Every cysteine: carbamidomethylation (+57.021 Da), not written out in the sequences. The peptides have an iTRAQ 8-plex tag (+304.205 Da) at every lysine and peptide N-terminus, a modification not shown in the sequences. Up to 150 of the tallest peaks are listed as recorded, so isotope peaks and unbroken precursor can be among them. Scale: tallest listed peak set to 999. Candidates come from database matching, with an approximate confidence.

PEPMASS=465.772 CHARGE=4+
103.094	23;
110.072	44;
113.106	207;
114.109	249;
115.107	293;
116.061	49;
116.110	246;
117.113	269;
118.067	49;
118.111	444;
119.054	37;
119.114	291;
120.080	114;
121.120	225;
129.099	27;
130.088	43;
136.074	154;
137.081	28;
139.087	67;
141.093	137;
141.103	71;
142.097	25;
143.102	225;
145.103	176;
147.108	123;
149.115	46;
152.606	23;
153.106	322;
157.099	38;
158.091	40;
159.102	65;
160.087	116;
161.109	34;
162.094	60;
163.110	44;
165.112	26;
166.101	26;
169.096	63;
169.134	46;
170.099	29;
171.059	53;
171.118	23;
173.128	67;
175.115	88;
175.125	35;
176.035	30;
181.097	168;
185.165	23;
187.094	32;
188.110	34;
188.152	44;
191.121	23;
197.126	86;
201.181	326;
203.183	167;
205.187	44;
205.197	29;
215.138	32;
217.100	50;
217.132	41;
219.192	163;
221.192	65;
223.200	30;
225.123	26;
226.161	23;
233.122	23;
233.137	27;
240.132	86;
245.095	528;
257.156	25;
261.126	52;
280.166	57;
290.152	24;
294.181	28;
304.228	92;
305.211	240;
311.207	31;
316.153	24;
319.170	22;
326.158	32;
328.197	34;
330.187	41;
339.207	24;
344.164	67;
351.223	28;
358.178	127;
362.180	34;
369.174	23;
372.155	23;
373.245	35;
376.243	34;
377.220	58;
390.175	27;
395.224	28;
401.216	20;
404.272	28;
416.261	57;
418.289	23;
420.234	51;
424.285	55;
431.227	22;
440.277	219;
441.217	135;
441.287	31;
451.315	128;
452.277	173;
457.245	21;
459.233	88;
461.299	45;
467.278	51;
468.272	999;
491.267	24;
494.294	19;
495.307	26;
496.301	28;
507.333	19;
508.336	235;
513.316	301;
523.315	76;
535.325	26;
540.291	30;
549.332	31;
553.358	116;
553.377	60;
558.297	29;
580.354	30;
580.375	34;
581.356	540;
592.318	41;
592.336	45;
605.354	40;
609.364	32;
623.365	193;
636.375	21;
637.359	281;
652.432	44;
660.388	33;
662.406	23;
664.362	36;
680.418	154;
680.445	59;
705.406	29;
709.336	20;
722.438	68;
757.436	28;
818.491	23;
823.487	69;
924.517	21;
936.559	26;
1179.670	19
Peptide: YIVPM[Oxidation]ITVDGK (0.99)
Calculated monoisotopic mass: 1859.0688 Da; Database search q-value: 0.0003; From protein: Aldo-keto reductase family 1 member A1 (Akr1a1, Q9JII6); Position in protein: 298-308; Measured neutral mass: 1859.059 Da; Residues the ladder does not order: P4-M5
Peak labels: 113.106 -> reporter ion; 114.109 -> reporter ion; 115.107 -> reporter ion; 116.110 -> reporter ion; 117.113 -> reporter ion; 118.111 -> reporter ion; 119.114 -> reporter ion; 121.120 -> reporter ion; 136.074 -> imm Y; 226.161 -> y1(2+); 305.211 -> intact tag; 344.164 -> internal VPM[Oxidation]; 358.178 -> internal PM[Oxidation]I; 440.277 -> a1; 451.315 -> y1; 457.245 -> internal IVPM[Oxidation]; 468.272 -> b1; 508.336 -> y2; 553.358 -> a2; 581.356 -> b2; 605.354 -> y3-H2O; 623.365 -> y3; 652.432 -> a3; 662.406 -> b3-H2O; 680.418 -> b3; 705.406 -> y4-NH3; 722.438 -> y4; 823.487 -> y5; 924.517 -> b5; 936.559 -> y6

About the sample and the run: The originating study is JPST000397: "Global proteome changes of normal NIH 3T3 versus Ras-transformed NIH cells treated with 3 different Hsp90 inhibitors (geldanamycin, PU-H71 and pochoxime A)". The sample under study is from Mus musculus. Sample conditions: material: cultured fibroblast cells; time: 24 h treatment; medium: DMEM with 10% fetal bovine serum; mixed in run: normal NIH-3T3 and Ras-transformed NIH-3T3 cells treated with vehicle (DMSO), geldanamycin, PU-H71 or pochoxime A. Digestion protease: trypsin. Spectra were acquired on TripleTOF 5600.